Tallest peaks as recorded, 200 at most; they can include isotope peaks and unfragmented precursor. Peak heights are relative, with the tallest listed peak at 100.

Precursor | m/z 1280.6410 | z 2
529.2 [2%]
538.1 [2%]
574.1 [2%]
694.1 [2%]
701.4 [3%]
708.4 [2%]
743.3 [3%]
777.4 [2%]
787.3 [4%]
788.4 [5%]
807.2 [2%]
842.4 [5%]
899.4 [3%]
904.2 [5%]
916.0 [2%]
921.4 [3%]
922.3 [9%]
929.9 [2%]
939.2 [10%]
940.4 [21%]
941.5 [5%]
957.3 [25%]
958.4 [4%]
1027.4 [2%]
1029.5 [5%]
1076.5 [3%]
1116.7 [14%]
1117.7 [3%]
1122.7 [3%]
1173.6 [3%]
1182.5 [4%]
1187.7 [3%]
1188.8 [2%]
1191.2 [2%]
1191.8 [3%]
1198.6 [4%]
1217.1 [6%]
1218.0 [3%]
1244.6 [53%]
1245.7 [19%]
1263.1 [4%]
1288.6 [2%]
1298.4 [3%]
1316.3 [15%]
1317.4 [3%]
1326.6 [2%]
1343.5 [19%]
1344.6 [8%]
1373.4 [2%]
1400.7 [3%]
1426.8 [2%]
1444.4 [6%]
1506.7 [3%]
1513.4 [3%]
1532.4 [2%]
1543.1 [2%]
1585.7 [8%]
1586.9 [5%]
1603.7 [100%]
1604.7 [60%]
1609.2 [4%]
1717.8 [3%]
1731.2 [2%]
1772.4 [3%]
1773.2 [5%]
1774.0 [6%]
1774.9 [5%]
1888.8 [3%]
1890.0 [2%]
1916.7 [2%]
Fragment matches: y7 701.4; y8 +S 788.4; y10 +LQ 1029.5; y12 +AS 1187.7; y13 +G 1244.6; y14 +V 1343.5; y15 +Y 1506.7; y16 +P 1603.7; y18 +GL 1774.0; y23²⁺ 1173.6; b7 787.3; b9 +GL 957.3; b12 +PYV 1316.3; b13 +G 1373.4; b19 1916.7; y9-NH3 899.4; y14-NH3 1326.6; y16-H2O 1585.7; b9-H2O 939.2; b9-NH3 940.4; b12-H2O 1298.4; y11 or y22²⁺ 1116.7; b9-NH3 iso1 941.5; b9 iso1 958.4; y12 iso1 1188.8; y13 iso1 1245.7; b12 iso1 1317.4; y14 iso1 1344.6; y16 iso1 1604.7; y18 iso1 1774.9
Best candidate: VDNLDDDGLPYVGASLQSGDIVIGK (confidence 99%)
Modifications: none | Formula: C111H178N28O41 | Theoretical neutral mass: 2559.2704 Da | Matched intensity: 77% | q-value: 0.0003 | Measured neutral mass: 2559.267 Da

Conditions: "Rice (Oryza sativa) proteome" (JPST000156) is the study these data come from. The biological material was derived from Oryza sativa. Conditions of this sample: material: undifferentiated cultured cells; extract: tryptic digest. The protein sample was treated with trypsin for digestion. Mass spectrometer: LTQ Orbitrap. Fragment masses are of low resolution, good to about 0.5 m/z.